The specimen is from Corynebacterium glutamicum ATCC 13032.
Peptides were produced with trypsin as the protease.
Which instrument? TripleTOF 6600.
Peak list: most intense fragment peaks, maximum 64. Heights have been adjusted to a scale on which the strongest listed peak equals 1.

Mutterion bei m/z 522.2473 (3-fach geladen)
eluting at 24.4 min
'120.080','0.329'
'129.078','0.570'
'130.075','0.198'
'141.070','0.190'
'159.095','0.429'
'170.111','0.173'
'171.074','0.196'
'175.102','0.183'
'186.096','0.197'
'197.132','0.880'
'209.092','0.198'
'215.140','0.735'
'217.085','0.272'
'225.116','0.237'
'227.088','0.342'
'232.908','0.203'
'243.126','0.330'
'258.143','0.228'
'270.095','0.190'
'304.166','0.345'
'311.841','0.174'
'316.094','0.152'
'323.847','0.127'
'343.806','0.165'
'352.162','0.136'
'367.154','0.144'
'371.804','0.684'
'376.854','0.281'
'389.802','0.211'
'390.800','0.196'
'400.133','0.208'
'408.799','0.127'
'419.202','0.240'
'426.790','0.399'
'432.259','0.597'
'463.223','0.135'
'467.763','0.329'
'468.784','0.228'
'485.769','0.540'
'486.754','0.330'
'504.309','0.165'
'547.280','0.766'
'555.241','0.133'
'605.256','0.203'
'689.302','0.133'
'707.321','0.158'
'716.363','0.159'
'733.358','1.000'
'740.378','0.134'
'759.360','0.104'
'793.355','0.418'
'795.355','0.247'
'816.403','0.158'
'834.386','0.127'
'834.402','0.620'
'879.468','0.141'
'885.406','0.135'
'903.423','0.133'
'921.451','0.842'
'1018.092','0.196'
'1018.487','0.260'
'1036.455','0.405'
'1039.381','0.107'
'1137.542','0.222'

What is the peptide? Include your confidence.
EIANTDSTWDREK [confident, 99%]

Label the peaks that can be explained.
215.140 a_2 | 258.143 y_2-H2O | 432.259 y_3 | 547.280 y_4 | 733.358 y_5 | 816.403 y_6-H2O | 834.402 y_6 | 903.423 y_7-H2O | 921.451 y_7 | 1036.455 y_8

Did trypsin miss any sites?
Missed sites: 1, after R11.

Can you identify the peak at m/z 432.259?
Identity of m/z 432.259: y_3 - the last 3 residues (REK), charge 1+.

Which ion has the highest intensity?
The signal at m/z 733.358 is annotated y_5: the last 5 residues (WDREK), charge 1+.

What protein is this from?
Chaperonin GroEL 1 (groEL1, Q8NSS0), residues 350 to 362.